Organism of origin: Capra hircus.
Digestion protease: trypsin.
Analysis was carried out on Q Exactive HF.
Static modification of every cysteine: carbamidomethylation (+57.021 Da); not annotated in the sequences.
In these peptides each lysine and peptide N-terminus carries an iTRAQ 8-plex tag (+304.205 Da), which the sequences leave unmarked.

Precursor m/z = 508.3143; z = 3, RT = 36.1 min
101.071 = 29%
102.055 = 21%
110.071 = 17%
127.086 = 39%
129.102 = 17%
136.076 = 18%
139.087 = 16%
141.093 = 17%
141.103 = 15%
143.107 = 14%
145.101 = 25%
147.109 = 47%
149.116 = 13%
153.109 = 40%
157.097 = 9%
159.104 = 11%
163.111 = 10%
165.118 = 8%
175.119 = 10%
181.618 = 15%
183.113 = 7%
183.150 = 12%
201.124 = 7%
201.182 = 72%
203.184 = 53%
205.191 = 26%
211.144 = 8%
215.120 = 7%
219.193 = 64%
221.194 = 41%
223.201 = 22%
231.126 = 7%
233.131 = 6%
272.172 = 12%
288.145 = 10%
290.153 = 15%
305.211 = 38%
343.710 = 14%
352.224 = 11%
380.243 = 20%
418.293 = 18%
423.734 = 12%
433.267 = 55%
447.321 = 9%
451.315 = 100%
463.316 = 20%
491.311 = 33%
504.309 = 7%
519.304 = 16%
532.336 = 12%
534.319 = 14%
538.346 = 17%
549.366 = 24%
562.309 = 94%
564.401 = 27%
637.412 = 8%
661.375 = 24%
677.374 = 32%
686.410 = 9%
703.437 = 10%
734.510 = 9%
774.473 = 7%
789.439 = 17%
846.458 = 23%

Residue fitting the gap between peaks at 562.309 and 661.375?
gap=99.066; residue=valine (V); residue mass=99.068

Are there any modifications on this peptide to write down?
No modifications to list.

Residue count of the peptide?
Peptide length = 8 residues.

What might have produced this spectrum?
1) QEVQGLIK [0.99]

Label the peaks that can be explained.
{"imm(Q)": 101.071, "imm(E)": 102.055, "tag ion": 305.211, "b1": 433.267, "y1": 451.315, "a2": 534.319, "b2": 562.309, "y2": 564.401, "b3": 661.375, "y4": 734.510, "b4": 789.439, "b5": 846.458}

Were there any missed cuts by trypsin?
No site was missed.